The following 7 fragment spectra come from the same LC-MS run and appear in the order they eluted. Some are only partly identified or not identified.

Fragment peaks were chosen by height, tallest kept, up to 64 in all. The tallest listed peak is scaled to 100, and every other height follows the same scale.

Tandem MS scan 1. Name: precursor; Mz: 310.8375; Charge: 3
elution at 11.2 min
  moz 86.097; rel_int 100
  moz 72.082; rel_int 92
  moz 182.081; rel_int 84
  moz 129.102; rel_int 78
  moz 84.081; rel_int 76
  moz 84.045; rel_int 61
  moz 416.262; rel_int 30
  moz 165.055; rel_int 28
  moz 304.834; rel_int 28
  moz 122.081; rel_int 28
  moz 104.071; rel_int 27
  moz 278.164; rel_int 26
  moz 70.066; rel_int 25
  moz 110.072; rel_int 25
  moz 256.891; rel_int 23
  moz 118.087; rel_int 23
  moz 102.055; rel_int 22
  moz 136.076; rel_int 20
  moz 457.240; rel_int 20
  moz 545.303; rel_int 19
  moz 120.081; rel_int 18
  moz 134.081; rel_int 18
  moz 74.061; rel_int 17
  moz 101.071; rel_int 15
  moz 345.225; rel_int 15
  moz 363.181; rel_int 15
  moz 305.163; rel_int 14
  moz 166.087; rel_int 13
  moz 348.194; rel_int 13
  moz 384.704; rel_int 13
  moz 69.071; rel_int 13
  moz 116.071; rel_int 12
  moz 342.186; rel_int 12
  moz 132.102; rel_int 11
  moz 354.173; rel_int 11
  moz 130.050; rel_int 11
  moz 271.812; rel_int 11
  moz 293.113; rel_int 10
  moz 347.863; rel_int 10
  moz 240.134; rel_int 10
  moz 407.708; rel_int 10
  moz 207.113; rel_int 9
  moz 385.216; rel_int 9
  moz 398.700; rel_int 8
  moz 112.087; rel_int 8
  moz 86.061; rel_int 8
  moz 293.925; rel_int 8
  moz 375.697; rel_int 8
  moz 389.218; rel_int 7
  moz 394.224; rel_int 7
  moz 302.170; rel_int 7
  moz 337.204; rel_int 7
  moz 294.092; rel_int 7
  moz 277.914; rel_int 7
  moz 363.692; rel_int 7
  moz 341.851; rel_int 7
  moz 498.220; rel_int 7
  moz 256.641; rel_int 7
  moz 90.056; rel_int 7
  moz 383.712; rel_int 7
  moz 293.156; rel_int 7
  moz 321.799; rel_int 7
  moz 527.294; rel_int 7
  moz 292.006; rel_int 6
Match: QEKEARAV
Match confidence: 0.98
Observed mass: 929.491 Da
Ion assignments: {"y1": 118.09, "y3": 345.23, "y4": 416.26, "y5": 545.30, "y6(2+)": 337.20, "y5-H2O": 527.29, "b4-NH3": 498.22, "b6-NH3(2+)": 363.18, "b7-NH3(2+)": 398.70, "a1": 101.07, "precursor-H2O(3+)": 304.83, "precursor-NH3(3+)": 305.16, "imm(V)": 72.08, "imm(E-H2O)": 84.05, "imm(K-NH3)": 84.08, "imm(E)": 102.06, "imm(R-NH3)": 112.09}

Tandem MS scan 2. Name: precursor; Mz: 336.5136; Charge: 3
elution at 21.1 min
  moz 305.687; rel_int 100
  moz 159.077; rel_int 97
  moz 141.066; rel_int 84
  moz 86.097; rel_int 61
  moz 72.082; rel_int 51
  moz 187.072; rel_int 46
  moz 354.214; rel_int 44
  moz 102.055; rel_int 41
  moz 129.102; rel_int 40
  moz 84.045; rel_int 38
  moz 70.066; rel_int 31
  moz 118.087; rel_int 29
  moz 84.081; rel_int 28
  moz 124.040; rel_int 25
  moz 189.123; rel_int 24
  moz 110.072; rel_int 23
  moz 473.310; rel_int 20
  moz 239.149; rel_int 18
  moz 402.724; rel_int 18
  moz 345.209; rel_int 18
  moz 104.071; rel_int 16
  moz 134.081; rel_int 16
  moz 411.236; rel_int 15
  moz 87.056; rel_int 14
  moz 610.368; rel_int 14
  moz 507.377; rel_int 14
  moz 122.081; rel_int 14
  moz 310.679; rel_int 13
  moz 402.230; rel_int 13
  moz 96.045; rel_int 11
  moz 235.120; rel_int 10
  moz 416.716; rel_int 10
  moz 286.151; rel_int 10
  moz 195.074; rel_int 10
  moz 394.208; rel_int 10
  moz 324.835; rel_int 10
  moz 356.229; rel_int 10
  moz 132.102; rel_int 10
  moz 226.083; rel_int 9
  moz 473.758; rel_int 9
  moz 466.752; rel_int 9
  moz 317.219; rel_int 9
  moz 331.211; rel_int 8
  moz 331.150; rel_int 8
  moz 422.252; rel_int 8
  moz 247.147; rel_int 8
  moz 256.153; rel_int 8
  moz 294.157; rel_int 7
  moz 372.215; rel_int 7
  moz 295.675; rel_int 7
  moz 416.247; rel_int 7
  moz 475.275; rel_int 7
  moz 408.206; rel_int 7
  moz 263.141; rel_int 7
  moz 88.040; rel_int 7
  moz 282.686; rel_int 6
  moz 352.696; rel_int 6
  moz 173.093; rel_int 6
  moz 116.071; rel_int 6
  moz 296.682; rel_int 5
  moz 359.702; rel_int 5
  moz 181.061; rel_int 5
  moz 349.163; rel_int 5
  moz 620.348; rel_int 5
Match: GENPHGVKAV
Match confidence: 0.99
Observed mass: 1006.519 Da
Ion assignments: {"y1": 118.09, "y2": 189.12, "y3": 317.22, "y5": 473.31, "y6": 610.37, "y6(2+)": 305.69, "y7(2+)": 354.21, "y8(2+)": 411.24, "b2": 187.07, "y8-NH3(2+)": 402.72, "y9-H2O(2+)": 466.75, "a2": 159.08, "int(PH)": 235.12, "int(HGV)": 294.16, "int(NPH)": 349.16, "int(GVKA)": 356.23, "int(HGVK)": 422.25, "imm(P)": 70.07, "imm(V)": 72.08, "imm(E-H2O)": 84.05, "imm(K-NH3)": 84.08, "imm(N)": 87.06, "imm(E)": 102.06, "imm(H)": 110.07}

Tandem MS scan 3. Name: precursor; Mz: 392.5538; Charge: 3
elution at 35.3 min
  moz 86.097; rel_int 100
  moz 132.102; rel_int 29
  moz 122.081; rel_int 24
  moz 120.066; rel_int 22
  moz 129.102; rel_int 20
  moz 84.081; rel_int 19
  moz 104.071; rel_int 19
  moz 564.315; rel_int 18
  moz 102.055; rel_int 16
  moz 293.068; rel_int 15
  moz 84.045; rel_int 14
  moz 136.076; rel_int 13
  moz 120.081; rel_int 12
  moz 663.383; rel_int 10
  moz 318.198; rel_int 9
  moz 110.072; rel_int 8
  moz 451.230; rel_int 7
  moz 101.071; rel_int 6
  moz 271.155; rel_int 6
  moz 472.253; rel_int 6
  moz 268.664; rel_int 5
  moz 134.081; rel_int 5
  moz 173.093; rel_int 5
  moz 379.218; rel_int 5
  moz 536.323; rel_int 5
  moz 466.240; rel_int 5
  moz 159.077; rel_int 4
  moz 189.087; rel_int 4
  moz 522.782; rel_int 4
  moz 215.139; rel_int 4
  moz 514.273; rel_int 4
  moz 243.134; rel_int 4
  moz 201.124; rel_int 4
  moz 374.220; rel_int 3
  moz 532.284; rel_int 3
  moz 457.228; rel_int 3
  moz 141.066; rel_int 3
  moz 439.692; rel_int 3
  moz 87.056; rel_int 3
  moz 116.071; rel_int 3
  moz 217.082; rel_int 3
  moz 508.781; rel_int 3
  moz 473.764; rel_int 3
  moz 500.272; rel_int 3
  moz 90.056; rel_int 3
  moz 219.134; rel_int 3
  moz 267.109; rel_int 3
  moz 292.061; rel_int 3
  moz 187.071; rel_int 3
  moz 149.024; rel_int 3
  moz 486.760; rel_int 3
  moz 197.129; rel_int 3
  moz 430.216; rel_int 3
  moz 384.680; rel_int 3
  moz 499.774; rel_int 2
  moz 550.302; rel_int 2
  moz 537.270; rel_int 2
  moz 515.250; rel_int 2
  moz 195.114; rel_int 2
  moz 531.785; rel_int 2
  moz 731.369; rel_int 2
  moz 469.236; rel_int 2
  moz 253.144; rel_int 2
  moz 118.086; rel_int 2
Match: none found
Observed mass: 1174.640 Da

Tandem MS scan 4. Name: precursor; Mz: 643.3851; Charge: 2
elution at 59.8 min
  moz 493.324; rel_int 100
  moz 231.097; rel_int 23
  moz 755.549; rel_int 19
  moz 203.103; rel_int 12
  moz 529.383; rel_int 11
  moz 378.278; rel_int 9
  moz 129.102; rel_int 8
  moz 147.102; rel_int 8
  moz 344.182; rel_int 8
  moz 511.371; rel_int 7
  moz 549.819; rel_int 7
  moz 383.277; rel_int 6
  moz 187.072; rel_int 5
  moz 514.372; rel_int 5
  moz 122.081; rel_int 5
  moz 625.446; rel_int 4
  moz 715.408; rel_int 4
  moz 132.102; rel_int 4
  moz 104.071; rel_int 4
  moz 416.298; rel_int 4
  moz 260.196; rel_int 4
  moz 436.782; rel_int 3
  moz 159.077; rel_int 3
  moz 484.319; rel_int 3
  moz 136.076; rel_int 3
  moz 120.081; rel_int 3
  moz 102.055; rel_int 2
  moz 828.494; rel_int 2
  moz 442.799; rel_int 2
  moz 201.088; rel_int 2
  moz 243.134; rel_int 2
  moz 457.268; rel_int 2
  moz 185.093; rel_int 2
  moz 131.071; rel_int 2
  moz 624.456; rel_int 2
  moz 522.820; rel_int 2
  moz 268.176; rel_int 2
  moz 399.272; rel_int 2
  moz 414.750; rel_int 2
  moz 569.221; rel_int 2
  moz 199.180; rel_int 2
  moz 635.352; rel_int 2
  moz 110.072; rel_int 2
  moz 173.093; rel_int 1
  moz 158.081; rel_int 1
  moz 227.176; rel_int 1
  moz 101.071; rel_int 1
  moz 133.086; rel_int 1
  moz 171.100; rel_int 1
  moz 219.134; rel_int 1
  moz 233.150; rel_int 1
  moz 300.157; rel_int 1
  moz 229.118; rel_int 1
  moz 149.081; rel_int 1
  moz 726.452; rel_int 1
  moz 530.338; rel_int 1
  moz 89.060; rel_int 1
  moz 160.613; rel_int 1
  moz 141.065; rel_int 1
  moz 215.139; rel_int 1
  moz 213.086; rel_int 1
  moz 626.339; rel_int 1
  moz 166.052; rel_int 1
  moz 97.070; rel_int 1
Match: none found
Observed mass: 1284.756 Da

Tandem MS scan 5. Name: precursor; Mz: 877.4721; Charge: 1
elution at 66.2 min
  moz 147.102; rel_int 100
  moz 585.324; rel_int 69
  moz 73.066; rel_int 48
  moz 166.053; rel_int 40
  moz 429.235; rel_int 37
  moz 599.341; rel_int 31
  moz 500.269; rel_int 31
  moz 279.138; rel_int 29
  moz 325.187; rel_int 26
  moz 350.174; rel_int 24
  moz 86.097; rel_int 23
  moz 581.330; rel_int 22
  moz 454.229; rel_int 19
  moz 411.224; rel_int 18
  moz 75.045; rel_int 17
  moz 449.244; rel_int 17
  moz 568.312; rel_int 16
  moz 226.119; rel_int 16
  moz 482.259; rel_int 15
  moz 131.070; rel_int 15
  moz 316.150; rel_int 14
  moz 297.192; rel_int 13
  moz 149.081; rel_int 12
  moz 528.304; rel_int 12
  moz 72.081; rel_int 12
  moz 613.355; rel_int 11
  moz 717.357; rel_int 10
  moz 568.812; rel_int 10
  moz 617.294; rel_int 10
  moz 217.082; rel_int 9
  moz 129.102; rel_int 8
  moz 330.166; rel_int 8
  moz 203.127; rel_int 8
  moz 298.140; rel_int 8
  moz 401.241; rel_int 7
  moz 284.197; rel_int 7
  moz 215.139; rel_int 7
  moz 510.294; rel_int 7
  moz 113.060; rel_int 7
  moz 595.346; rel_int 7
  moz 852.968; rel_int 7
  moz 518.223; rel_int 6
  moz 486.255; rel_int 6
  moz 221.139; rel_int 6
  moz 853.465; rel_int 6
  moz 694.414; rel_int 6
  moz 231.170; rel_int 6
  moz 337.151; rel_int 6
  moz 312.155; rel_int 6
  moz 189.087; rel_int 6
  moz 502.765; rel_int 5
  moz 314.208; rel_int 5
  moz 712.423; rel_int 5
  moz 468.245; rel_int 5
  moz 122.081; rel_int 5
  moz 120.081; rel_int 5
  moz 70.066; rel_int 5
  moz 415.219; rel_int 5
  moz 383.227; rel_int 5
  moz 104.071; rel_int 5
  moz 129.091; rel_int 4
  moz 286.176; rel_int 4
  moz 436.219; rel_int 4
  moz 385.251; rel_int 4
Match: VDTIVAIM(ox)
Match confidence: 0.70
Runners-up: SDLLVAIM(ox) (prob. 0.10); LDSLVAIM(ox) (prob. 0.10)
More than one sequence is compatible with the scan.
Observed mass: 876.465 Da
Ion assignments (first sequence): {"y1": 166.05, "y2": 279.14, "y3": 350.17, "y4": 449.24, "b3": 316.15, "b4": 429.24, "b5": 528.30, "b6": 599.34, "b7": 712.42, "y2-CH4SO": 215.14, "y3-CH4SO": 286.18, "b4-H2O": 411.22, "b5-H2O": 510.29, "b6-H2O": 581.33, "b7-H2O": 694.41, "a4": 401.24, "int(IVA)": 284.20, "int(DTI-H2O)": 312.16, "int(TIV)": 314.21, "int(DTI)": 330.17, "imm(V)": 72.08, "imm(L/I)": 86.10}

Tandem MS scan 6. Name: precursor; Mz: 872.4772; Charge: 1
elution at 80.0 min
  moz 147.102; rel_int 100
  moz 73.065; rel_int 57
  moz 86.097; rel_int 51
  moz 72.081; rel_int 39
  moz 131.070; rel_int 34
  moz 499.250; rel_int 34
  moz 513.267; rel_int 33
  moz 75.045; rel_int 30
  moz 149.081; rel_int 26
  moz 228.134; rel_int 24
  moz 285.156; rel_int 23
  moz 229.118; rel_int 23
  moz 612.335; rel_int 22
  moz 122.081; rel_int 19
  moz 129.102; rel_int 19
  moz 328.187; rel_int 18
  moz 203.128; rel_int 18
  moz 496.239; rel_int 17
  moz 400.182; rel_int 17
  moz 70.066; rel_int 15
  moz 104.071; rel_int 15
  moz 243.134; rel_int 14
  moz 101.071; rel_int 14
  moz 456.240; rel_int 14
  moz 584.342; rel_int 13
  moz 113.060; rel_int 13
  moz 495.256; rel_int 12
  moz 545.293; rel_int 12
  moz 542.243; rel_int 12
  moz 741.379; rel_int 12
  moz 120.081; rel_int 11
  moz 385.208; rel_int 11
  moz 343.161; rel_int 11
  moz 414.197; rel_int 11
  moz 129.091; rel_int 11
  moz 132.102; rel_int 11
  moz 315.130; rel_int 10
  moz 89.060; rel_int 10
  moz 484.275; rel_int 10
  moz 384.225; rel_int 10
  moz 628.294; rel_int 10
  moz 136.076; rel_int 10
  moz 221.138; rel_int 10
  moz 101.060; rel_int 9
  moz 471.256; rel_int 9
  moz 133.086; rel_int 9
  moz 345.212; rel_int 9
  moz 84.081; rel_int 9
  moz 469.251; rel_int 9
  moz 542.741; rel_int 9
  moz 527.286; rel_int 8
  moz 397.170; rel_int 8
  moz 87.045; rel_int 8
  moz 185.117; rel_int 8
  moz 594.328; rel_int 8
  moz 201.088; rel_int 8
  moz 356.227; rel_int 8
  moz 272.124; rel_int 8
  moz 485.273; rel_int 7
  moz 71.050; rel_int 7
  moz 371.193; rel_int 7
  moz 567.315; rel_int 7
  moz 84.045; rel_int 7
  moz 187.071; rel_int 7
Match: IDVQGVEL
Match confidence: 0.95
Observed mass: 871.470 Da
Ion assignments: {"y1": 132.10, "y5": 545.29, "b2": 229.12, "b3": 328.19, "b5": 513.27, "b6": 612.34, "b7": 741.38, "y2-H2O": 243.13, "y5-H2O": 527.29, "b5-H2O": 495.26, "b5-NH3": 496.24, "b6-H2O": 594.33, "a5": 485.27, "a6": 584.34, "int(VQG)": 285.16, "int(DVQ)": 343.16, "int(VQGV)": 384.23, "int(DVQG)": 400.18, "int(QGVE)": 414.20, "imm(V)": 72.08, "imm(E-H2O)": 84.05, "imm(L/I)": 86.10, "imm(Q)": 101.07}

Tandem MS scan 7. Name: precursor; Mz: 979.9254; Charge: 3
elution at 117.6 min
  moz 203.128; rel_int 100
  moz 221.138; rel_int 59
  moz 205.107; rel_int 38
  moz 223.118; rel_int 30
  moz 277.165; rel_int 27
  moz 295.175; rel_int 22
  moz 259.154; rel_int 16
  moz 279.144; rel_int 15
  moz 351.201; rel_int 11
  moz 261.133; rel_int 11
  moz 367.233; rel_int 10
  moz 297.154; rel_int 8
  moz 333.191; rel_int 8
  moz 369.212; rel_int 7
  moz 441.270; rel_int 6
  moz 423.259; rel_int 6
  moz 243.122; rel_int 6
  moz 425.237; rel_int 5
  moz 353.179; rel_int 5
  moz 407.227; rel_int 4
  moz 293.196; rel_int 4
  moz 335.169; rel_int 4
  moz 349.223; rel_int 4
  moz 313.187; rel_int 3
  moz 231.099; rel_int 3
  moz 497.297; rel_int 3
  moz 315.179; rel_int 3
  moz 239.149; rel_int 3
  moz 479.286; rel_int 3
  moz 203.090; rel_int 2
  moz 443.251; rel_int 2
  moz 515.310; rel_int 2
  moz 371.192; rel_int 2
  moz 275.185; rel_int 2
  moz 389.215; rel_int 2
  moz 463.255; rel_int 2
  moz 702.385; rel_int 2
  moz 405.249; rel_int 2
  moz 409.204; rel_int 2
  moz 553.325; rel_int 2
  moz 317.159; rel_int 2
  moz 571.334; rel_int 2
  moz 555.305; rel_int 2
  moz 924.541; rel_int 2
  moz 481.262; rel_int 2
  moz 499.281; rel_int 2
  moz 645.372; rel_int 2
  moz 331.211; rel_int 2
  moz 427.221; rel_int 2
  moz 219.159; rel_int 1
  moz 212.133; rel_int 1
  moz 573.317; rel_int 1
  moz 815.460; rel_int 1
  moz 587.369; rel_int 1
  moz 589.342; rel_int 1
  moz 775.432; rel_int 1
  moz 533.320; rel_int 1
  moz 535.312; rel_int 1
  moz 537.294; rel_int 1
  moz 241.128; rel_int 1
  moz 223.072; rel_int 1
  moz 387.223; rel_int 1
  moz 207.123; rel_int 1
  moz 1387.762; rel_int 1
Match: unassigned
Observed mass: 2936.754 Da

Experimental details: Species of origin: Homo sapiens. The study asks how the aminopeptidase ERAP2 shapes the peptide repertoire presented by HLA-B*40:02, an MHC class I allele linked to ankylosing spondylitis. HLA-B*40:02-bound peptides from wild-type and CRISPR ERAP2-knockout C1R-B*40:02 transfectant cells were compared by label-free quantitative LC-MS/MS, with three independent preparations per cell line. HLA class I peptides immunopurified from 1x10^9 cells with W6/32 antibody, eluted with 1% TFA, 5 kDa filtered; Reprosil C18-Aqua capillary column, 180 min 7-40% acetonitrile gradient, Q Exactive Plus data-dependent MS/MS. Sample details: strain: HMy2.C1R transfected with HLA-B*40:02; material: B lymphoblastoid cells; extract: HLA class I-bound peptides (W6/32 immunoaffinity, acid elution). These are peptides measured without any protease digest. Peptide fragmentation: HCD.